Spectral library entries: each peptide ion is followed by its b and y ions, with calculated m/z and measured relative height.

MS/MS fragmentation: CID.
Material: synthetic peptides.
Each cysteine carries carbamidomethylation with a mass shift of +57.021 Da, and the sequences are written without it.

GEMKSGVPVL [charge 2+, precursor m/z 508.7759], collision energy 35
187.0713 | 3 "b2"
231.1703 | 2 "y2"
318.1118 | 2 "b3"
328.2231 | 82 "y3"
393.6944 | 31 "b8 2+"
415.7439 | 8 "y8 2+"
427.2915 | 2 "y4"
443.2286 | 46 "b9 2+"
446.2068 | 2 "b4"
571.3450 | 3 "y6"
590.2603 | 2 "b6"
689.3287 | 100 "b7"
699.4399 | 7 "y7"
786.3815 | 1 "b8"
830.4804 | 10 "y8"
885.4499 | 21 "b9"

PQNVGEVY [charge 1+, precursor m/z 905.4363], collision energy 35
340.1616 | 18 "b3"
439.2299 | 33 "b4"
467.2137 | 1 "y4"
496.2514 | 4 "b5"
566.2820 | 2 "y5"
625.2940 | 40 "b6"
680.3250 | 10 "y6"
724.3624 | 100 "b7"
808.3835 | 1 "y7"

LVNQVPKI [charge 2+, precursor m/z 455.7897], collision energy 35
132.1019 | 2 "y1"
213.1598 | 29 "b2"
228.6627 | 5 "y4 2+"
260.1969 | 11 "y2"
327.2027 | 7 "b3"
349.7134 | 10 "y6 2+"
357.2496 | 73 "y3"
390.2423 | 16 "b7 2+"
399.2476 | 13 "y7 2+"
554.3297 | 37 "b5"
584.3766 | 8 "y5"
651.3824 | 6 "b6"
698.4196 | 100 "y6"
779.4774 | 10 "b7"
797.4880 | 6 "y7"

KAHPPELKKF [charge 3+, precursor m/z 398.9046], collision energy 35
166.0863 | 8 "y1"
268.1837 | 18 "y4 2+"
294.1812 | 6 "y2"
330.6768 | 1 "b6 2+"
332.7050 | 8 "y5 2+"
337.1983 | 16 "b3"
381.2314 | 6 "y6 2+"
387.2189 | 39 "b7 2+"
422.2762 | 1 "y3"
429.7578 | 100 "y7 2+"
451.2664 | 6 "b8 2+"
498.2873 | 14 "y8 2+"
515.3138 | 8 "b9 2+"
533.8058 | 21 "y9 2+"
535.3602 | 4 "y4"
660.3464 | 1 "b6"
761.4556 | 2 "y6"
858.5084 | 4 "y7"

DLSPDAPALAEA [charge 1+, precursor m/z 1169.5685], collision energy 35
571.3086 | 62 "y6"
599.2672 | 4 "b6"
642.3457 | 16 "y7"
696.3199 | 1 "b7"
767.3570 | 10 "b8"
854.4254 | 93 "y9"
880.4411 | 66 "b9"
941.4575 | 44 "y10"
951.4782 | 87 "b10"
1054.5415 | 5 "y11"
1080.5208 | 100 "b11"

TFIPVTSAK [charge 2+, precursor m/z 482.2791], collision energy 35
249.1234 | 48 "b2"
301.6790 | 1 "y6 2+"
358.2211 | 8 "y7 2+"
362.2074 | 30 "b3"
602.3508 | 100 "y6"
715.4349 | 53 "y7"

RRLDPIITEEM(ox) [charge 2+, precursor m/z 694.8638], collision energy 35
295.0958 | 2 "y2"
313.2095 | 8 "b2"
426.2935 | 3 "b3"
432.7743 | 5 "b7 2+"
483.2982 | 2 "b8 2+"
525.1861 | 12 "y4"
541.3205 | 100 "b4"
547.8195 | 20 "b9 2+"
612.3408 | 20 "b10 2+"
638.3733 | 5 "b5"
751.4573 | 2 "b6"
848.4070 | 69 "y7"
864.5414 | 3 "b7"

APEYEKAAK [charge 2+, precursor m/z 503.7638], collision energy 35
169.0972 | 4 "b2"
289.1870 | 3 "y3"
298.1397 | 4 "b3"
417.2820 | 6 "y4"
419.7189 | 8 "y7 2+"
461.2031 | 2 "b4"
468.2453 | 100 "y8 2+"
546.3246 | 6 "y5"
590.2457 | 4 "b5"
709.3879 | 18 "y6"
718.3406 | 2 "b6"
789.3777 | 3 "b7"
838.4305 | 20 "y7"
860.4149 | 9 "b8"

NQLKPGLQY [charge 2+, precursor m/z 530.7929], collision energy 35
182.0812 | 6 "y1"
243.1088 | 52 "b2"
310.1397 | 7 "y2"
356.1928 | 55 "b3"
376.2267 | 1 "b7 2+"
409.7422 | 2 "y7 2+"
423.2238 | 18 "y3"
440.2560 | 61 "b8 2+"
473.7715 | 5 "y8 2+"
484.2878 | 12 "b4"
577.2980 | 75 "y5"
638.3621 | 5 "b6"
705.3930 | 50 "y6"
751.4461 | 19 "b7"
818.4771 | 100 "y7"
879.5047 | 8 "b8"

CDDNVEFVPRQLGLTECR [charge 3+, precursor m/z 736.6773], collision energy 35
276.0649 | 4 "b2"
335.1496 | 6 "y2"
391.0918 | 3 "b3"
488.7477 | 3 "y8 2+"
505.1347 | 6 "b4"
565.2399 | 4 "y4"
566.7982 | 5 "y9 2+"
604.2031 | 15 "b5"
615.3246 | 100 "y10 2+"
616.7719 | 21 "b10 2+"
664.8588 | 34 "y11 2+"
678.3239 | 4 "y5"
680.8011 | 6 "b11 2+"
765.8539 | 2 "b13 2+"
802.9143 | 82 "y13 2+"
822.3959 | 3 "b14 2+"
848.4294 | 4 "y7"
852.4485 | 17 "y14 2+"
872.9198 | 1 "b15 2+"
880.3141 | 3 "b7"
909.4700 | 13 "y15 2+"
937.4411 | 1 "b16 2+"
966.9835 | 29 "y16 2+"
976.4880 | 2 "y8"
979.3826 | 9 "b8"
1017.4564 | 1 "b17 2+"
1024.4969 | 2 "y17 2+"

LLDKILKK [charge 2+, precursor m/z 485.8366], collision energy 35
147.1128 | 14 "y1"
227.1754 | 24 "b2"
275.2078 | 11 "y2"
315.2391 | 5 "y5 2+"
342.2024 | 18 "b3"
372.7525 | 21 "y6 2+"
388.2918 | 12 "y3"
412.7838 | 5 "b7 2+"
429.2946 | 41 "y7 2+"
470.2973 | 21 "b4"
501.3759 | 18 "y4"
583.3813 | 35 "b5"
629.4709 | 30 "y5"
696.4655 | 58 "b6"
744.4978 | 100 "y6"
824.5604 | 62 "b7"
857.5818 | 9 "y7"

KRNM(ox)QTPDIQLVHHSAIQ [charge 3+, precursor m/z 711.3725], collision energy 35
260.1605 | 5 "y2"
278.1479 | 1 "y5 2+"
388.1976 | 3 "b6 2+"
436.7240 | 1 "b7 2+"
452.7536 | 2 "y8 2+"
494.2375 | 21 "b8 2+"
516.7829 | 1 "y9 2+"
546.2817 | 2 "b4"
550.7795 | 5 "b9 2+"
555.2885 | 6 "y5"
573.3250 | 13 "y10 2+"
614.8088 | 6 "b10 2+"
630.8384 | 4 "y11 2+"
671.3508 | 16 "b11 2+"
674.3403 | 3 "b5"
679.3647 | 14 "y12 2+"
692.3475 | 13 "y6"
720.8850 | 2 "b12 2+"
775.3879 | 6 "b6"
789.4145 | 14 "b13 2+"
791.4158 | 9 "y7"
793.9179 | 2 "y14 2+"
857.9439 | 14 "b14 2+"
867.4356 | 2 "y15 2+"
901.4600 | 9 "b15 2+"
904.4999 | 11 "y8"
924.4571 | 6 "y16 2+"
936.9785 | 48 "b16 2+"
987.4677 | 8 "b8"
993.5205 | 100 "b17 2+"
1002.5076 | 7 "y17 2+"
1032.5585 | 3 "y9"
1100.5518 | 1 "b9"
1145.6426 | 6 "y10"

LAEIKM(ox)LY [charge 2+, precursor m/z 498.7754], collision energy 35
182.0812 | 63 "y1"
185.1284 | 33 "b2"
278.1787 | 3 "b5 2+"
285.6514 | 3 "y4 2+"
295.1652 | 26 "y2"
314.1711 | 21 "b3"
342.1935 | 2 "y5 2+"
351.6964 | 7 "b6 2+"
406.7148 | 10 "y6 2+"
408.2384 | 51 "b7 2+"
427.2551 | 16 "b4"
442.2006 | 17 "y3"
555.3501 | 7 "b5"
570.2956 | 39 "y4"
683.3796 | 33 "y5"
702.3855 | 39 "b6"
812.4222 | 77 "y6"
815.4695 | 100 "b7"
883.4594 | 11 "y7"

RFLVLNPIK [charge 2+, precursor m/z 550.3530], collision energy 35
260.1969 | 2 "y2"
315.2103 | 3 "b5 2+"
357.2496 | 15 "y3"
372.2318 | 7 "b6 2+"
417.2609 | 3 "b3"
420.7581 | 10 "b7 2+"
471.2926 | 5 "y4"
472.3024 | 1 "y8 2+"
477.3002 | 1 "b8 2+"
516.3293 | 17 "b4"
584.3766 | 2 "y5"
629.4133 | 14 "b5"
743.4563 | 100 "b6"
796.5291 | 2 "y7"
943.5975 | 3 "y8"
953.5931 | 25 "b8"